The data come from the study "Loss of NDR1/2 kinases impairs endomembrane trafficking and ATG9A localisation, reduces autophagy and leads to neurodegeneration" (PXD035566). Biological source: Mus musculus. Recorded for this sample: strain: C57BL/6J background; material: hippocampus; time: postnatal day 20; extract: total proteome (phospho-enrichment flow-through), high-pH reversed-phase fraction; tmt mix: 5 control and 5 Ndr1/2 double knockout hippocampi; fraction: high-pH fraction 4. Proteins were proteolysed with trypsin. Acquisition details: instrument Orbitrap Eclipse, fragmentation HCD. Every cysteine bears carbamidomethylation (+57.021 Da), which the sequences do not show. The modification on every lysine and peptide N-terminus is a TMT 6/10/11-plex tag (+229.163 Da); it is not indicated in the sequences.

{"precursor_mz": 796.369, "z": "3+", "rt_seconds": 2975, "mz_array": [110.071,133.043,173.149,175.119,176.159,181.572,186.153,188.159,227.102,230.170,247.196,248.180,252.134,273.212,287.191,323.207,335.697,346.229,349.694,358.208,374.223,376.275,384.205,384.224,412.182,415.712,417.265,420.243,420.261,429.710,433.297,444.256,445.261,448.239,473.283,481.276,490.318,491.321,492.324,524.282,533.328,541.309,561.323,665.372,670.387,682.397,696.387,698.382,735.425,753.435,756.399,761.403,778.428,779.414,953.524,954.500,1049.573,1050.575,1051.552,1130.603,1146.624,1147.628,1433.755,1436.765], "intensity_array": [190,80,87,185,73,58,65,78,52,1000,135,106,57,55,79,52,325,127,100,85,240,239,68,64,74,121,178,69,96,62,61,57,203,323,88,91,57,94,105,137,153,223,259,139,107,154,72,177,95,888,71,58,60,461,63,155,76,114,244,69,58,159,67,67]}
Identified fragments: y1 +R = 175.119, y4 +PTA = 444.256, y5 +P = 541.309, y7 +TN = 756.399, y9 +PT = 954.500, y10 +P = 1051.552, b1 +W(diox) = 448.239, b2 +L = 561.323, b3 +H = 698.382, b3++ = 349.694, b4++ +C = 429.710, y5-NH3 = 524.282, a1 = 420.243, a2 = 533.328, a3 = 670.387, imm(H) = 110.071, imm(C(cam)) = 133.043, intact tag = 230.170
Peptide: W(diox)LHCM(ox)TDDPPTTNPPTAR, probable
Formula: C98[13C]4H156N27[15N]O34S2
Monoisotopic mass: 2386.0885 Da
Bonds covered: 10 of 17
Protein: NADH dehydrogenase [ubiquinone] 1 alpha subcomplex subunit 12 (Ndufa12, Q7TMF3)
Residues: 89-106
Species: Mus musculus
Stretches of unproven order: M5-D8, P10-T11, T12-N13, P15-A17